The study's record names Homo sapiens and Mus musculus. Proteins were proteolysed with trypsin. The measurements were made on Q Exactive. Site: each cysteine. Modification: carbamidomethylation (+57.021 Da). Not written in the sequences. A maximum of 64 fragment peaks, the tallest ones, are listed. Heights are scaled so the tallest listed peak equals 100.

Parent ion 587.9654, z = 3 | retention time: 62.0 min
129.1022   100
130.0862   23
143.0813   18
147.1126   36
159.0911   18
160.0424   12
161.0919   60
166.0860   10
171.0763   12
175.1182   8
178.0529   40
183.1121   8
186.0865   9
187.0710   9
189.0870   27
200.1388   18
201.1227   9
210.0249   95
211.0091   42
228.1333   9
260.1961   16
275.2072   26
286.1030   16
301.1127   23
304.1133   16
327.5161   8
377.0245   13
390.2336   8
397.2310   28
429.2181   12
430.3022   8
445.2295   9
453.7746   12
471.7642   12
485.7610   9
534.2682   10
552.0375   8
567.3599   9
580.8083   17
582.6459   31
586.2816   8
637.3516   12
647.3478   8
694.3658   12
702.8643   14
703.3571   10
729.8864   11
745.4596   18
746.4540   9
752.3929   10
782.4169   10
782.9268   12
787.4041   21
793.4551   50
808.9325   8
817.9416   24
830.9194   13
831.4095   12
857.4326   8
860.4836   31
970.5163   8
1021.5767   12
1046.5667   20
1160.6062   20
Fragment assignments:
y1+	147.1126
y2+	275.2072
y3+	390.2336
y6+	745.4596
y7+	860.4836
y8+	1046.5667
y9+	1160.6062
y9++	580.8083
y10++	637.3516
y11++	694.3658
y12++	729.8864
y13++	787.4041
y14++	830.9194
b2+	189.0870
b3+	304.1133
y1-H2O+	129.1022
y1-NH3+	130.0862
b2-H2O+	171.0763
b3-H2O+	286.1030
a2+	161.0919
internal DAN	301.1127
W immonium	159.0911
Peptide candidates:
1. TSDANINWN[Deamidated]NLKDKK - 85%
2. TSDANINWNN[Deamidated]LKDKK - 10%
Modified residues: deamidation on N9
Elemental formula: C75H120N22O27
Calculated mass: 1760.8693 Da
Precursor error: +2.9 ppm
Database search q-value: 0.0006
Protein match: Serotransferrin (TF, Q29443)
Protein positions: 457-471
Species: Bos taurus
Neutral mass: 1760.874 Da
Residues whose order the peaks leave open: N10-K12